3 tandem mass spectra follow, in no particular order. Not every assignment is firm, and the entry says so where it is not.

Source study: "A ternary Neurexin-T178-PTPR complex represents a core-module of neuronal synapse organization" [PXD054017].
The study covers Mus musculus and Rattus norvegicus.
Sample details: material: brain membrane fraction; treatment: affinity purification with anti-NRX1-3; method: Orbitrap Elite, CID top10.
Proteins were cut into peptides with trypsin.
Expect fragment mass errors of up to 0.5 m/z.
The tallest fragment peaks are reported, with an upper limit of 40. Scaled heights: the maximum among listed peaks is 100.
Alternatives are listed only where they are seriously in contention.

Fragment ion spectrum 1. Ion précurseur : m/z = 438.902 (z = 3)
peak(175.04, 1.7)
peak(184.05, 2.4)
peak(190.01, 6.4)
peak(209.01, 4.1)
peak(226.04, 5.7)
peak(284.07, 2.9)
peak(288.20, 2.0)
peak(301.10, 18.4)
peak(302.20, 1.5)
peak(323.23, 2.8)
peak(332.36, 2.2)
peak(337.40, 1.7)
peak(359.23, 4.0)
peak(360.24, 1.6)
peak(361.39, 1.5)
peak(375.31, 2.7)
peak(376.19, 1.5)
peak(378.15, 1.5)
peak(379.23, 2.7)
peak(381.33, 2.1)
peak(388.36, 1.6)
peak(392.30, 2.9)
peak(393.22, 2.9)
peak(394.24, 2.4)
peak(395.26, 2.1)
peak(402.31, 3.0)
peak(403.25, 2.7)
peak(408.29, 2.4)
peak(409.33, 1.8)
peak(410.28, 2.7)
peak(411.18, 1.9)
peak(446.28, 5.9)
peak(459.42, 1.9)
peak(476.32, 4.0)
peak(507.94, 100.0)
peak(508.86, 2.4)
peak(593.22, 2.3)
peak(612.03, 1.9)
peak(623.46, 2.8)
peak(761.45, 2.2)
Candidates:
1. [Carbamidomethyl]-DQPRPAFSAIR [35%]
2. D[Carbamidomethyl]QPRPAFSAIR [35%]
3. something unlisted [30%]
The doubt is over which residue is modified.
Fragment matches for the leading candidate:
- b(2)-NH3, 284.07
- b(2), 301.10
- y(3), 359.23
- y(4), 446.28
- y(9)²⁺, 507.94
- y(7), 761.45

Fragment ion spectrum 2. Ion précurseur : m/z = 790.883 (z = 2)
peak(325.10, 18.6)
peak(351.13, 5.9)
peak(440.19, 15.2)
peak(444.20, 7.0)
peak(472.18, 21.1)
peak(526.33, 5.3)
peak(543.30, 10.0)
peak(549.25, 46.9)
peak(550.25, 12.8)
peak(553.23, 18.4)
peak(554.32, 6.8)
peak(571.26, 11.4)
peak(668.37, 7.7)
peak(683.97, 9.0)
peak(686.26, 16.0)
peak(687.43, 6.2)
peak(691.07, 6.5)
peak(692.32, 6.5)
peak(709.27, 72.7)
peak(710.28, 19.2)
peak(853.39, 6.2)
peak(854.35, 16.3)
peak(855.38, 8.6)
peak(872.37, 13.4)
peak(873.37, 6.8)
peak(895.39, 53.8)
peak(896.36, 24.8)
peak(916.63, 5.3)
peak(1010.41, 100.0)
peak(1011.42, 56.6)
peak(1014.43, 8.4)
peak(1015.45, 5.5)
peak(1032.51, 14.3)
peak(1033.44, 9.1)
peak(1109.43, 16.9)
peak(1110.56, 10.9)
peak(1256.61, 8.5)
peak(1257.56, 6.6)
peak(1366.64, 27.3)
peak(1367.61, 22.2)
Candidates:
1. T[Dehydrated]IQFVDWC[Carbamidomethyl]PTGFK [80%]
2. something unlisted [20%]
Fragment matches:
- b(3), 325.10
- y(3), 351.13
- a(4), 444.20
- b(4), 472.18
- a(5), 543.30
- y(5), 549.25
- y(5) isotope, 550.25
- b(5)-H2O, 553.23
- b(5), 571.26
- b(6)-H2O, 668.37
- y(11)-H2O²⁺, 683.97
- b(6), 686.26
- b(6) isotope, 687.43
- y(6), 709.27
- y(6) isotope, 710.28
- b(7)-H2O, 854.35
- b(7), 872.37
- b(7) isotope, 873.37
- y(7), 895.39
- y(7) isotope, 896.36
- y(8), 1010.41
- y(8) isotope, 1011.42
- b(8)-H2O, 1014.43
- b(8), 1032.51
- b(8) isotope, 1033.44
- y(9), 1109.43
- y(9) isotope, 1110.56
- y(10), 1256.61
- y(10) isotope, 1257.56
- y(11)-H2O, 1366.64
- y(11)-H2O isotope, 1367.61

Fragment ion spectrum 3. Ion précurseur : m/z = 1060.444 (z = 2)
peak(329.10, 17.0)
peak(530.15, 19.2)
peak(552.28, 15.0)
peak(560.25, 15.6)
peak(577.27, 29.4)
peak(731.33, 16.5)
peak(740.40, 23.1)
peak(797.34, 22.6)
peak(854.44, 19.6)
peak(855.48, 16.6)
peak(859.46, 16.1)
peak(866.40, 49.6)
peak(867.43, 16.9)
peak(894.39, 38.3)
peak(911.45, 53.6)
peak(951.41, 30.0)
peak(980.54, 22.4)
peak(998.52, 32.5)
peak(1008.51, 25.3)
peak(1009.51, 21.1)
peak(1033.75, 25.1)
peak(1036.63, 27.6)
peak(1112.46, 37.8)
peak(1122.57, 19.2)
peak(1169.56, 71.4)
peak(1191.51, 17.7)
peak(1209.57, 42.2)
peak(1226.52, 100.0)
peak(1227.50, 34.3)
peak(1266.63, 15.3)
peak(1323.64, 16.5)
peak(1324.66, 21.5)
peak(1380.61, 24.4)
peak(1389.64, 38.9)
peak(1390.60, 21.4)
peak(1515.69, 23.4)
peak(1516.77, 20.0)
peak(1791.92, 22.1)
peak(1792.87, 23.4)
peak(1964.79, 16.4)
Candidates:
1. [Formyl]-GSRGGSGGSYGGGGSGGGYGGGSGSR [90%]
Modifications: formylation on the N-terminus
Matched intensity: 82%
Fragment matches:
- b(3), 329.10
- b(6), 530.15
- y(7)-NH3, 560.25
- y(7), 577.27
- b(9), 731.33
- y(8), 740.40
- y(9), 797.34
- y(10), 854.44
- a(10), 866.40
- b(10), 894.39
- y(11), 911.45
- b(11), 951.41
- a(12) or y(12)-H2O, 980.54
- y(12), 998.52
- b(12), 1008.51
- y(14), 1112.46
- b(14), 1122.57
- y(15), 1169.56
- b(15)-H2O, 1191.51
- b(15), 1209.57
- y(16), 1226.52
- y(16) isotope, 1227.50
- b(16), 1266.63
- b(17), 1323.64
- b(18), 1380.61
- y(17), 1389.64
- y(17) isotope, 1390.60
- y(19)-H2O or a(19), 1515.69
- y(23), 1791.92
- y(23) isotope, 1792.87